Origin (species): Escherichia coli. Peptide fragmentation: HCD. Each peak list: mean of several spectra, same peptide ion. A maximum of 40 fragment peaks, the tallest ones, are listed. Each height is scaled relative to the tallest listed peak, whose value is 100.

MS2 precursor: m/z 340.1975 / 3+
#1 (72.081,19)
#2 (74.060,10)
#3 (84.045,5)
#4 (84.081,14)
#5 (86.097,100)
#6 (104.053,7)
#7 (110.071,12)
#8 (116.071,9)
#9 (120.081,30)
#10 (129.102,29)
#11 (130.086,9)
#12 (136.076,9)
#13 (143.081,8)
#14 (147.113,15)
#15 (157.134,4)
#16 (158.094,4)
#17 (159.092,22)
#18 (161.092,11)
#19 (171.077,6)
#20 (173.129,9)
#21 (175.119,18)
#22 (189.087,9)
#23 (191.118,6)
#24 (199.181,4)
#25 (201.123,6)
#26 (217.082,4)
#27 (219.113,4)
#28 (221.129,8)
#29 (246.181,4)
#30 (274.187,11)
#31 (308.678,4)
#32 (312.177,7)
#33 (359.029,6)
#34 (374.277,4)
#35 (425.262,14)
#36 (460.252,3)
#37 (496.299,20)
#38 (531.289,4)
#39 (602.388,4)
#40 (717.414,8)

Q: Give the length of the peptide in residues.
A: The peptide is 9 residues long.

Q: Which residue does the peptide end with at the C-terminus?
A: Lysine, written K.

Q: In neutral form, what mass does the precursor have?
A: By the relation M = (m/z − 1.00728) × 3, M is 1017.571 Da.

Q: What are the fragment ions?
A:
imm(V): 72.081
y1++: 74.060
imm(E-H2O): 84.045
imm(K-NH3): 84.081
imm(L/I): 86.097
y1-H2O+: 129.102
y1-NH3+: 130.086
y1+: 147.113
a2+: 173.129
b2+: 201.123
y2+: 246.181
y3+: 374.277
y5+: 602.388
y6+: 717.414

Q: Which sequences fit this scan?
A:
  LSTDEVKVK (confident, 99%)

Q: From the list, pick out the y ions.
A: y1, y2, y3, y5 and y6.

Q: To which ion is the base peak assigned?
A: Identity of m/z 86.097: imm(L/I) - the immonium ion of leucine or isoleucine.